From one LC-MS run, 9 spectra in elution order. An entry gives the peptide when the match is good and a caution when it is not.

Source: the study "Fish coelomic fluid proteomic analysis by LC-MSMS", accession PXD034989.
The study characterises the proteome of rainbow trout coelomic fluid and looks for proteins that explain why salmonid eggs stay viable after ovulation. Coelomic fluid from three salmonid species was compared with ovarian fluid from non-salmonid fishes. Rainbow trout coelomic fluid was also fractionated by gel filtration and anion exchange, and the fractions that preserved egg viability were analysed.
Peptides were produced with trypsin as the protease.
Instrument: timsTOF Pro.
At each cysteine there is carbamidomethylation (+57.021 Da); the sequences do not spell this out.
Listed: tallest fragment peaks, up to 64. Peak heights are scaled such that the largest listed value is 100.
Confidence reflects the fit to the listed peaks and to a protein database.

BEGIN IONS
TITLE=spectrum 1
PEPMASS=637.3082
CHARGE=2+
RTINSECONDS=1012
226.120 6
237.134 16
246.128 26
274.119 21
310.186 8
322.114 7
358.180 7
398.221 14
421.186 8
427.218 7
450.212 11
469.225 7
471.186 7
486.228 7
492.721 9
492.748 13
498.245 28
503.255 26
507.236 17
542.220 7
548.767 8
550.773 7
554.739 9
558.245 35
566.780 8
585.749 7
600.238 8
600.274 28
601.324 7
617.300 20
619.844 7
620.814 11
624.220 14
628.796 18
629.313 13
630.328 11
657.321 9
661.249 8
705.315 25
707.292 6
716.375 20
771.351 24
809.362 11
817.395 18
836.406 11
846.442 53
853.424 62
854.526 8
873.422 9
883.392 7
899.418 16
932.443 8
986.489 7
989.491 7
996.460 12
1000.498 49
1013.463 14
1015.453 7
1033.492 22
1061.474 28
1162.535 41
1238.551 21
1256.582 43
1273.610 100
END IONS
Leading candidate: CLFHVNQNNK (99%)
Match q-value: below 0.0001
Peak identities: a2 246.128, b2 274.119, int LFH 398.221, b3 421.186, y7(2+) 427.218, b7(2+) 450.212, y4-NH3 486.228, int FHVN 498.245, y4 503.255, b8(2+) 507.236, b4 558.245, y5-NH3 600.274, y5 617.300, parent-NH3(2+) 628.796, b5 657.321, y6 716.375, b6 771.351, y7-NH3 836.406, y7 853.424, b7 899.418, y8 1000.498, b8 1013.463, parent 1273.610

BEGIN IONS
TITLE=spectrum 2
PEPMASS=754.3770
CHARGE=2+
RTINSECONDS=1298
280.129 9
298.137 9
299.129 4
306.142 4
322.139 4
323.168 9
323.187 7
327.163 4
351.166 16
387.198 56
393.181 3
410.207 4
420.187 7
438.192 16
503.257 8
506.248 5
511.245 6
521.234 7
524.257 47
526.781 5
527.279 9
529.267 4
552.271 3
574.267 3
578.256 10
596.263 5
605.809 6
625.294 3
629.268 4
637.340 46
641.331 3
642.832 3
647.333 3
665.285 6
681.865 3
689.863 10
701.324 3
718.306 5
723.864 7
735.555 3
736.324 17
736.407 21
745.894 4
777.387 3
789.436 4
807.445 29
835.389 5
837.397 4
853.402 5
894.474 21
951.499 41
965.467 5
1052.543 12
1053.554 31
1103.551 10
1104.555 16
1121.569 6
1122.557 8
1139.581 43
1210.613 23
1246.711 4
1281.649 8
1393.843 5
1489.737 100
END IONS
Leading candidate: EPAASTGSAVLHPDR (99%)
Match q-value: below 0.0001
Peak identities: b3-H2O 280.129, b3 298.137, int PAAS 327.163, b4-H2O 351.166, y3 387.198, b5-H2O 438.192, y4-H2O 506.248, y4 524.257, y10(2+) 526.781, b12-H2O(2+) 552.271, b7-H2O 596.263, y12(2+) 605.809, y5 637.340, y13(2+) 641.331, y14(2+) 689.863, y6 736.407, y7-H2O 789.436, y7 807.445, b10-H2O 853.402, y8 894.474, y9 951.499, y10 1052.543, b12-H2O 1103.551, b12 1121.569, y11-NH3 1122.557, y11 1139.581, y12 1210.613, y13 1281.649

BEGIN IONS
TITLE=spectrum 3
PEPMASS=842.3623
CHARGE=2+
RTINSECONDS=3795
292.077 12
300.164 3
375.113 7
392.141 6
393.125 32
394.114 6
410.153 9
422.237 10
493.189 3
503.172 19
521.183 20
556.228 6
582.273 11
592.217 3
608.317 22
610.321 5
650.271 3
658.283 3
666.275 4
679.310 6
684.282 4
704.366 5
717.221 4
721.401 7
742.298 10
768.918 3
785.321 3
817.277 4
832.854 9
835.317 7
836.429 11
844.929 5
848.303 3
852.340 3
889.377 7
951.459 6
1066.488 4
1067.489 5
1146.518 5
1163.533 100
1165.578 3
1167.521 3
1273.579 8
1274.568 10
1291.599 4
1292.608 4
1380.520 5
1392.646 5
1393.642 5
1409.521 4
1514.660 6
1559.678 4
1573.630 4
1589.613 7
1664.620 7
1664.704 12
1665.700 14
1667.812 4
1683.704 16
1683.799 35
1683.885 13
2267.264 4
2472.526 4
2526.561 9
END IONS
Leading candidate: CMTQPDDDLWFQK (99%)
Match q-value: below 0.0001
Peak identities: b2 292.077, b3-H2O 375.113, b3 393.125, y3 422.237, a4 493.189, b4-H2O 503.172, b4 521.183, int PDDDL 556.228, y9(2+) 582.273, y4 608.317, y5-NH3 704.366, y5 721.401, int PDDDLW 742.298, y6 836.429, b7 848.303, y7 951.459, y8 1066.488, y8+i 1067.489, y9-NH3 1146.518, y9 1163.533, y10-H2O 1273.579, y10-NH3 1274.568, y10 1291.599, y10+i 1292.608, y11 1392.646, y11+i 1393.642, parent 1683.704

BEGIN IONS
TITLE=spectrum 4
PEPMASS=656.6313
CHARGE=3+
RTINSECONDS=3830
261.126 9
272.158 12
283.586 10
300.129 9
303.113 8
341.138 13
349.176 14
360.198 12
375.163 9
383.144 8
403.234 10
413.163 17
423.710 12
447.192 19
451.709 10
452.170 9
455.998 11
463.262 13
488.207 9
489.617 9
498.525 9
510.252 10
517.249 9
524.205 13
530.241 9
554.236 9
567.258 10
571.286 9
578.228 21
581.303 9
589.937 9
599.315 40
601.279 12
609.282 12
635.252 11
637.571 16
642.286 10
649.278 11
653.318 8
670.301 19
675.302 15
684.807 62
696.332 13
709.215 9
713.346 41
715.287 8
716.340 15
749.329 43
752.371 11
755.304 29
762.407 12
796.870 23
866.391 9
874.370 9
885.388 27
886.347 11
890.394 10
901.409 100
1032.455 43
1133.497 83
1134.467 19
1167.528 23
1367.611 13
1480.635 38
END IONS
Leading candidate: AETGLESFTMGMNHLSDK (90%)
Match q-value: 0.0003; Protein match: Cathepsin propeptide inhibitor domain-containing protein (A0A674F6M3)
Peak identities: int TGL 272.158, int GMN 303.113, y3 349.176, y10(2+) 567.258, y5-H2O 581.303, y16(3+) 589.937, y5 599.315, b6 601.279, b7-H2O 670.301, y12-H2O(2+) 675.302, y6-NH3 696.332, y6 713.346, y14-NH3(2+) 796.870, y8 901.409, y9 1032.455, y10 1133.497, y12 1367.611

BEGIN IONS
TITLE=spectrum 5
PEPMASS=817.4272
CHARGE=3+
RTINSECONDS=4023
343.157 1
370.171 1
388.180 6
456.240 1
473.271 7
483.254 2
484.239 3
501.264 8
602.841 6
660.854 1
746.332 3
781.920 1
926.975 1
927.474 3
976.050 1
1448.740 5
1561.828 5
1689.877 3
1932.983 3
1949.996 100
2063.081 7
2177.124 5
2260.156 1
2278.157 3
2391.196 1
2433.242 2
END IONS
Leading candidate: ATTNIPYQLEDPVACLHVRPR (90%)
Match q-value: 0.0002; Protein match: Alpha-2-macroglobulin-like (LOC115163232, A0A674CID2)
Peak identities: b4-H2O 370.171, b4 388.180, a5 473.271, b5-H2O 483.254, b5-NH3 484.239, b5 501.264, y10(2+) 602.841, int PYQLED 746.332, y15(2+) 926.975, y15(2+)+i 927.474, y12 1448.740, y13 1561.828, y14 1689.877, y16-NH3 1932.983, y16 1949.996, y17 2063.081, y18 2177.124, y19-H2O 2260.156, y19 2278.157

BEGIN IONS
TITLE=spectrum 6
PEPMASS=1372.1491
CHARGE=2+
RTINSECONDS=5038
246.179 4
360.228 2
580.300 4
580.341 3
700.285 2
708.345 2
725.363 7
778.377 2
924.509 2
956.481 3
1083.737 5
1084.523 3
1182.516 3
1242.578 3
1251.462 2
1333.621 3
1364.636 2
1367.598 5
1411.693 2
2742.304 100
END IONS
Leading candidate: FLYMAVMVQEPTGGIAQEAEM[+15.9949]ANVK (60%)
Peak identities: y2 246.179, y3 360.228, b6 725.363, y7 778.377, y13 1333.621

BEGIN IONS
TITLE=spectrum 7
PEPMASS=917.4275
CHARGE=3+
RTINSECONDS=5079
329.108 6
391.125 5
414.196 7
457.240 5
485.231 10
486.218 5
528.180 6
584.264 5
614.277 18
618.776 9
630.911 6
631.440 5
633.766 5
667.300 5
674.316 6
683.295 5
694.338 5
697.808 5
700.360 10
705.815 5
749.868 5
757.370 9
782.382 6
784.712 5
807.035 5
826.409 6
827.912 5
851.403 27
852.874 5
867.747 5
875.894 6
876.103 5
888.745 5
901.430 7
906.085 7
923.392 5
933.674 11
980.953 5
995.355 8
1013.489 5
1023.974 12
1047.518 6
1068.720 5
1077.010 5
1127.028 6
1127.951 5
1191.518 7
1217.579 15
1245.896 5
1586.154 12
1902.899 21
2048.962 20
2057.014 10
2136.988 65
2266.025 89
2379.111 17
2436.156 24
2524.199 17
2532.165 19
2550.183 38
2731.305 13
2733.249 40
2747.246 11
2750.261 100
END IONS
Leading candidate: AENGLESFTM[+15.9949]GVNHFADLTAEEVPR (90%)
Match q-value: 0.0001; Protein match: Cystein proteinase inhibitor protein salarin (salarin, Q70SU8)
Peak identities: int ENGL 414.196, a5 457.240, b5 485.231, b6 614.277, b7-H2O 683.295, y6 700.360, y13(2+) 749.868, y15(2+) 827.912, b16-NH3(2+) 852.874, y16(2+) 901.430, y17 1902.899, y19 2136.988, y20 2266.025, y21 2379.111, y22 2436.156, y23-H2O 2532.165, y23 2550.183, parent 2750.261

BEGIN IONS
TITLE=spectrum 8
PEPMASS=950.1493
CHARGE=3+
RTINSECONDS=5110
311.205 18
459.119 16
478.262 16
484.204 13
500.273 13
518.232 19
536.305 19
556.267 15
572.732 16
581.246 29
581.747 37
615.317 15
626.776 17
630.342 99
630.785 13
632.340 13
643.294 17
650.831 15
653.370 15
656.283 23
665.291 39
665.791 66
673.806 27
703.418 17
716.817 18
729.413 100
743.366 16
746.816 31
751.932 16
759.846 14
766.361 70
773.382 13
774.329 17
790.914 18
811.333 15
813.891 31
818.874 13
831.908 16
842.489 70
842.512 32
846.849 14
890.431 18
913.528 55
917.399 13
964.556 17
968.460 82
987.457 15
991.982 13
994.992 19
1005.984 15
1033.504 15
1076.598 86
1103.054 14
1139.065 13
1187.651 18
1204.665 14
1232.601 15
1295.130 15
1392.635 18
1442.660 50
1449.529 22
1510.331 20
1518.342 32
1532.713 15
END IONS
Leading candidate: M[+15.9949]EKPLACGEEVSIAIQYAIVGETVPK (90%)
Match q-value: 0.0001; Protein match: Alpha-2-macroglobulin-like (LOC115206174, A0A673Y1I8)
Peak identities: b10-NH3(2+) 572.732, b10(2+) 581.246, b10(2+)+i 581.747, b5 615.317, y6 630.342, b11(2+) 630.785, b12-H2O(2+) 665.291, b12-NH3(2+) 665.791, y7 729.413, b14(2+) 766.361, b15-H2O(2+) 813.891, y8 842.489, y9 913.528, b17(2+) 968.460, b18-H2O(2+) 994.992, y10 1076.598, y11-NH3 1187.651, y11 1204.665, b13-H2O 1442.660

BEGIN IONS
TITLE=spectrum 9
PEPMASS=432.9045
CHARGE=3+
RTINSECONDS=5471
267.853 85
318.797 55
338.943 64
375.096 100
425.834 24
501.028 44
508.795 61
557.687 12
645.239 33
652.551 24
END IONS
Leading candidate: VIPGTRPGTHYV (60%)
Peak identities: b10(2+) 508.795